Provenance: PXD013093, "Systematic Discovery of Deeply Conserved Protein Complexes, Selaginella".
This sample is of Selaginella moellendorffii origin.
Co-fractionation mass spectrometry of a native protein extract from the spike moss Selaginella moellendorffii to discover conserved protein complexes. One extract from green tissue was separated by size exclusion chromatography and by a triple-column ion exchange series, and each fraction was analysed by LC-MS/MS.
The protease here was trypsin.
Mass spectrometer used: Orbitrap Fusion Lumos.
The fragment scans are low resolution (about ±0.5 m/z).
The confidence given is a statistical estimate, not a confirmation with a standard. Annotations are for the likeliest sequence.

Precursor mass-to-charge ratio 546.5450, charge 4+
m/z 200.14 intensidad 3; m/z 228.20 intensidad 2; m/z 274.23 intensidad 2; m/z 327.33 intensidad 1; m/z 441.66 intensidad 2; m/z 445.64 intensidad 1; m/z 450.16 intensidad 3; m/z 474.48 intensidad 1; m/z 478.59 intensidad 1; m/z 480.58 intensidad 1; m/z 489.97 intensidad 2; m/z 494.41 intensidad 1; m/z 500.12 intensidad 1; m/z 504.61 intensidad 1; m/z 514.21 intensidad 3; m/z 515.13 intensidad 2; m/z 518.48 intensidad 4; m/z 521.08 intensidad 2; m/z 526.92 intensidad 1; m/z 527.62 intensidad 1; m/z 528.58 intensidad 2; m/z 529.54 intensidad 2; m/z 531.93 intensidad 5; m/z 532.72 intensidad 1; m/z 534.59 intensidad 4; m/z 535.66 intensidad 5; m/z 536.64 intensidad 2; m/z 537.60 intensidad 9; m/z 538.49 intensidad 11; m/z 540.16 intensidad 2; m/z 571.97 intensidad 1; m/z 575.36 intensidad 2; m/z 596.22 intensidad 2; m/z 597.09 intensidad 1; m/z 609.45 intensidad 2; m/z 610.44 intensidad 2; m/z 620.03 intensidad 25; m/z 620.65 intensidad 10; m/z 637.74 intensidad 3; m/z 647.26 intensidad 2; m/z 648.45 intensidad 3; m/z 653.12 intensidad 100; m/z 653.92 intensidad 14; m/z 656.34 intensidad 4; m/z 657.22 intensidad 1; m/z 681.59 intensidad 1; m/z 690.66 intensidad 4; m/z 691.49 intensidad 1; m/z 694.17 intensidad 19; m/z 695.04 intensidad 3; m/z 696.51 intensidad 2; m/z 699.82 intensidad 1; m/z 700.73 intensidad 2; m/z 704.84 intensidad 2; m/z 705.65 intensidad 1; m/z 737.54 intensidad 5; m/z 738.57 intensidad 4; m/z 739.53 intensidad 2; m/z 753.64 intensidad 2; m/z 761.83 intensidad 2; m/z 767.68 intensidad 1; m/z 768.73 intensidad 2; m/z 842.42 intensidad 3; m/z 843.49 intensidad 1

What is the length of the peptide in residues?
Number of residues: 20.

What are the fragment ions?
[(653.12, "y18³⁺"), (620.03, "y17³⁺"), (656.34, "y6-H2O"), (648.45, "b6"), (200.14, "a2"), (228.20, "b2"), (657.22, "y6-H2O isotope")]

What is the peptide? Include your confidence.
NLVAHLHAEKPPSDVTAEVR
Estimated probability: 99%
Next best: none found